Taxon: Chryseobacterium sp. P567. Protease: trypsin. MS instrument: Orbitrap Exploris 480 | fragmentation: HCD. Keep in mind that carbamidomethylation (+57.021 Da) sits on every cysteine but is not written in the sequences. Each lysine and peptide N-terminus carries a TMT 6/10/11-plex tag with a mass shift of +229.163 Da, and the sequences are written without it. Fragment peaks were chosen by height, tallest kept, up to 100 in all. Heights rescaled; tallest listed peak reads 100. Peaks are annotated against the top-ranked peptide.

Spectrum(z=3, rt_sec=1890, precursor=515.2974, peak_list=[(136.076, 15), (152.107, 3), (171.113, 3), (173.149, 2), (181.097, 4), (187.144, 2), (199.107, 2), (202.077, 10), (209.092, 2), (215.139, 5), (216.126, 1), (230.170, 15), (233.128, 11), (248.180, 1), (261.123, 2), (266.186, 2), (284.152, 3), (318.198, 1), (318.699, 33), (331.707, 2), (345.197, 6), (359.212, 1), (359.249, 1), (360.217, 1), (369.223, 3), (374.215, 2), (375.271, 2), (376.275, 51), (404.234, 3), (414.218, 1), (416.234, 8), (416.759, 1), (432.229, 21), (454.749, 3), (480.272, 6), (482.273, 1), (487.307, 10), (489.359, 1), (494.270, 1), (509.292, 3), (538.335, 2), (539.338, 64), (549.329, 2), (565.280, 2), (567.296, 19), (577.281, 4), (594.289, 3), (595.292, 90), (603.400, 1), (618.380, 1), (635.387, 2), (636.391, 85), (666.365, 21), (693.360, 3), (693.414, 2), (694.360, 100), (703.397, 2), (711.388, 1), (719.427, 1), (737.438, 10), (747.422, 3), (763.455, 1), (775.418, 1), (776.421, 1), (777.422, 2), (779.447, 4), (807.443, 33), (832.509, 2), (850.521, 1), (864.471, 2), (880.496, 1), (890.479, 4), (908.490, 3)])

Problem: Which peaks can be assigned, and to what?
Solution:
* 376.28 = y1 +K
* 539.34 = y2 +Y
* 636.39 = y3 +P
* 318.70 = y3^2
* 737.44 = y4 +T
* 369.22 = y4^2
* 850.52 = y5 +L
* 345.20 = b1 +D
* 432.23 = b2 +S
* 595.29 = b3 +Y
* 694.36 = b4 +V
* 807.44 = b5 +L
* 908.49 = b6 +T
* 359.25 = y1-NH3
* 618.38 = y3-H2O
* 719.43 = y4-H2O
* 360.22 = y4-H2O^2
* 832.51 = y5-H2O
* 416.76 = y5-H2O^2
* 414.22 = b2-H2O
* 577.28 = b3-H2O
* 890.48 = b6-H2O
* 404.23 = a2
* 567.30 = a3
* 666.37 = a4
* 779.45 = a5
* 880.50 = a6
* 509.29 = precursor-H2O^3
* 171.11 = internal TP-CO
* 181.10 = internal TP-H2O
* 187.14 = internal LT-CO
* 199.11 = internal TP
* 215.14 = internal LT
* 233.13 = internal PY-CO
* 261.12 = internal PY
* 136.08 = immonium Y
* 230.17 = tag ion

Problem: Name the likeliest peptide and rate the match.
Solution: DSYVLTPYK
Probability: 0.99